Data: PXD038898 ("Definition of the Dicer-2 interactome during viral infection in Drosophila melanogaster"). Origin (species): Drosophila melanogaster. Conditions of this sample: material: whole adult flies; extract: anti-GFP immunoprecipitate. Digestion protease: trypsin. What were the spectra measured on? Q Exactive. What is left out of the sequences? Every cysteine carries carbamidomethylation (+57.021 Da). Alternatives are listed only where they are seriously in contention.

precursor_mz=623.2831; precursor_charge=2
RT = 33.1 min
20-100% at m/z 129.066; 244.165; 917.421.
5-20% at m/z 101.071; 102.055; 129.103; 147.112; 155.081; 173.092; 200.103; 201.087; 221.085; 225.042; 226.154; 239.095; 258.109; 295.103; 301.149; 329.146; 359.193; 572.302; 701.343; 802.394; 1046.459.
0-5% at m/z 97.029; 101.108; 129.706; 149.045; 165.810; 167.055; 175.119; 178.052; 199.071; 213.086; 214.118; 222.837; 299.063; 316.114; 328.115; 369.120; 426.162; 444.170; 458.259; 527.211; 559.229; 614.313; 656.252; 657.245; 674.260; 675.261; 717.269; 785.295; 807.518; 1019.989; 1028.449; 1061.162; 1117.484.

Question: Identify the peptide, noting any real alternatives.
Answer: AGAEDTENVDPK
Est. probability: 99%
Close rivals: none

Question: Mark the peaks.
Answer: 147.112 y1 +K, 244.165 y2 +P, 359.193 y3 +D, 458.259 y4 +V, 572.302 y5 +N, 701.343 y6 +E, 802.394 y7 +T, 917.421 y8 +D, 1046.459 y9 +E, 1117.484 y10 +A, 129.066 b2 +AG, 200.103 b3 +A, 329.146 b4 +E, 444.170 b5 +D, 674.260 b7 +TE, 129.103 y1-H2O, 226.154 y2-H2O, 1028.449 y9-H2O, 426.162 b5-H2O, 527.211 b6-H2O, 656.252 b7-H2O, 101.071 a2, 301.149 a4, 173.092 int. AE-CO, 201.087 int. AE, 213.086 int. DP, 214.118 int. NV, 258.109 int. GAE, 316.114 int. AED, 101.108 immonium K, 102.055 immonium E

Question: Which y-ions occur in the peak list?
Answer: y1, y2, y3, y4, y5, y6, y7, y8, y9 and y10.

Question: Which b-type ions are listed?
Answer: b2, b3, b4, b5 and b7.

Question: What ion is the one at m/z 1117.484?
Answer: m/z 1117.484 is identified as y10, representing the last 10 residues (AEDTENVDPK), charge 1+.

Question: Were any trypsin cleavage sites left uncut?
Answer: It has none.